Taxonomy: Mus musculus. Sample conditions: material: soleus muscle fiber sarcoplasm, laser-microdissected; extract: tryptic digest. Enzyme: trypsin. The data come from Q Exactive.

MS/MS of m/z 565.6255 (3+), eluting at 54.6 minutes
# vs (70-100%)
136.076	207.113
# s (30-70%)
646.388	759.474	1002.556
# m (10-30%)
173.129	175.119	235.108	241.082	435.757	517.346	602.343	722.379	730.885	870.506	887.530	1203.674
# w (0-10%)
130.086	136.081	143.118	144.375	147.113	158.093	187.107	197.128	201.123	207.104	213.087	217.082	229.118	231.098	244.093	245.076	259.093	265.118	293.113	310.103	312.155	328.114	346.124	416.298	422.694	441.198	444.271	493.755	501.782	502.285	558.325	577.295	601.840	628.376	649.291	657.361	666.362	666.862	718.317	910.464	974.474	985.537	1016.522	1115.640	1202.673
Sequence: AYEESLDQLETLKR
Chance of being right: 0.99
Monoisotopic mass: 1693.8523 Da
Intensity explained: 84%
Cleavages seen: 11 of 13
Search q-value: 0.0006
Observed mass: 1693.855 Da
Peptide ends: one end was not made by the enzyme
Order taken from the database: A1-Y2, L12-K13
Assignments: 136.076 = Imm-Y, 158.093 = y1-NH3, 173.129 = internal-SL-CO, 175.119 = y1, 201.123 = internal-SL, 207.113 = a2, 213.087 = internal-ET-H2O, 217.082 = internal-ES, 229.118 = internal-LD, 231.098 = internal-ET, 235.108 = b2, 241.082 = internal-EE-H2O, 244.093 = internal-DQ, 259.093 = internal-EE, 265.118 = internal-YE-CO, 293.113 = internal-YE, 328.114 = internal-EES-H2O, 346.124 = internal-EES, 416.298 = y3, 435.757 = y7-NH3(2+), 444.271 = y7(2+), 501.782 = y8(2+), 502.285 = y8(2+) iso1, 517.346 = y4, 558.325 = y9(2+), 601.840 = y10(2+), 628.376 = y5-H2O, 646.388 = y5, 657.361 = y11-H2O(2+), 666.362 = y11(2+), 666.862 = y11(2+) iso1, 730.885 = y12(2+), 759.474 = y6, 870.506 = y7-NH3, 887.530 = y7, 985.537 = y8-NH3, 1002.556 = y8, 1115.640 = y9, 1202.673 = y10